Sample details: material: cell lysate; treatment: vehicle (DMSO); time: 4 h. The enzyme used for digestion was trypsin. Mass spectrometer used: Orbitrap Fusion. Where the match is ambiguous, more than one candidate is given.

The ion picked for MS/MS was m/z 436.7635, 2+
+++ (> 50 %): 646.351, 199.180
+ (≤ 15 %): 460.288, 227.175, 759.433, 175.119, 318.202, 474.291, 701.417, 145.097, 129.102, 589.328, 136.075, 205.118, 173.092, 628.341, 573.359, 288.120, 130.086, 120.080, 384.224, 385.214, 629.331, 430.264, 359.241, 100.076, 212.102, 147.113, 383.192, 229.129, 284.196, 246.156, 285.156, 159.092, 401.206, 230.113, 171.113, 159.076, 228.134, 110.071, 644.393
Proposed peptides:
#1 LIGETIAR (99%)
PTMs: none
Molecular formula: C38H69N11O12
Mass error: -0.3 ppm
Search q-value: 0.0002
Organism: Enterocloster citroniae
Neutral mass: 871.512 Da
Fragment assignments: 175.12 y1+ +R, 246.16 y2+ +A, 359.24 y3+ +I, 460.29 y4+ +T, 589.33 y5+ +E, 646.35 y6+ +G, 759.43 y7+ +I, 227.18 b2+ +LI, 284.20 b3+ +G, 229.13 y2-NH3+, 628.34 y6-H2O+, 199.18 a2+, 171.11 internal IG, 288.12 internal GET